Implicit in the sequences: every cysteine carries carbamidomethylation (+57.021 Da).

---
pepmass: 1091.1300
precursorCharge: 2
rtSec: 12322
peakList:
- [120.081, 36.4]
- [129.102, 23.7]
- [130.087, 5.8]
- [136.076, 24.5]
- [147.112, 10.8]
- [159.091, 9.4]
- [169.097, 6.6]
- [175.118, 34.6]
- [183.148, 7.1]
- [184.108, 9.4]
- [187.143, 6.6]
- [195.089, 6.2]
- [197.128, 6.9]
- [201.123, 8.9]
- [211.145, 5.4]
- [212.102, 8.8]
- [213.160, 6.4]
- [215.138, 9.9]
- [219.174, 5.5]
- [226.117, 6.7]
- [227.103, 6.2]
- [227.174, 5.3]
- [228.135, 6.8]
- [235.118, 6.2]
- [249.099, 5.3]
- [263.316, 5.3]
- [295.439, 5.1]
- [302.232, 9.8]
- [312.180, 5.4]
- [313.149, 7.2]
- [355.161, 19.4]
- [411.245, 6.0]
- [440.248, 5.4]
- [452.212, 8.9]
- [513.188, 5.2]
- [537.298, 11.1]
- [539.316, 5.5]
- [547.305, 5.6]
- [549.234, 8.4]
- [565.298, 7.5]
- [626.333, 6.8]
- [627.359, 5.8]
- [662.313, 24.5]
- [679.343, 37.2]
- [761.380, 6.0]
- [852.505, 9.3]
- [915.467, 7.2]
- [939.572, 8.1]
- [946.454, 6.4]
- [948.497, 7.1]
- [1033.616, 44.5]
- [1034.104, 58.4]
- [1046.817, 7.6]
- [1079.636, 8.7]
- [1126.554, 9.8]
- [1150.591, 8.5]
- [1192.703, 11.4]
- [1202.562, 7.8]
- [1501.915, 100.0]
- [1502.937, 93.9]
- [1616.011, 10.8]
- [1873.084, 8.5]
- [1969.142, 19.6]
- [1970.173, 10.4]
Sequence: NPPEQLPIVLQVLLSQVHR picked at isotope +1
Assignment confidence: 90%
Mods: none | Calculated mass: 2179.2477 Da | Share of listed intensity explained: 41% | Bonds covered: 10 of 18 | Taxon: Homo sapiens | Observed mass: 2180.245 Da (M+1 peak)
Peaks accounted for:
* 175.118 = y1
* 184.108 = a2
* 212.102 = b2
* 312.180 = y2
* 355.161 = PEQ internal
* 411.245 = y3
* 452.212 = PPEQ internal
* 549.234 = b5-NH3
* 565.298 = PPEQL internal
* 626.333 = y5
* 662.313 = b6-NH3
* 679.343 = b6
* 852.505 = y7
* 1033.616 = y18++
* 1079.636 = y9
* 1192.703 = y10
* 1501.915 = y13
* 1969.142 = y17

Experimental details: The analysed material came from Homo sapiens. The sample: run type: fraction series; strain: HEK293; material: cells; dose: 250 µg peptide; fraction: 06. The peptides come from proteins digested with trypsin. Fragmentation method: HCD.